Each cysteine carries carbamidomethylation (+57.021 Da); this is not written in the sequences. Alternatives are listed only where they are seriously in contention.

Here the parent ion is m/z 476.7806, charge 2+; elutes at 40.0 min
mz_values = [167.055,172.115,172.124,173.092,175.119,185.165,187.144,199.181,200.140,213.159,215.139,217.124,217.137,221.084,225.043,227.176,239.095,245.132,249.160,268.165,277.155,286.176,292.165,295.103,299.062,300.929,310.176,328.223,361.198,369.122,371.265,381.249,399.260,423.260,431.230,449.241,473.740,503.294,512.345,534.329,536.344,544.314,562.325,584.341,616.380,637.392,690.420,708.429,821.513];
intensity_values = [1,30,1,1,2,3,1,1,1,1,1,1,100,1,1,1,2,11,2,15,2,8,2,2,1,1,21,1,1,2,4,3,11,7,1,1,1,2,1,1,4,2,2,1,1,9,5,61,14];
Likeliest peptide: MIATLIYK, 0.99
Modified residues: none; Theoretical neutral mass: 951.5463 Da; Cleavages seen: 6 of 7; Observed mass: 951.547 Da
Peak identities: y2 (310.176), y3 (423.260), y4 (536.344), y5 (637.392), y6 (708.429), y7 (821.513), b2 (245.132), y2-H2O (292.165), y6-H2O (690.420), a2 (217.137), int AT (173.092), int TL-CO (187.144), int LI-CO (199.181), int TL (215.139), int LI (227.176), int IY-CO (249.160), int IAT-H2O (268.165), int IY (277.155), int IAT (286.176), int TLI (328.223), int IATL (399.260)

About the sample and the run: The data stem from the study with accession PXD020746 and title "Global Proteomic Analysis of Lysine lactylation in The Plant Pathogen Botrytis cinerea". Digest: trypsin. Mass spectrometer: Q Exactive HF. Fragmentation method: HCD.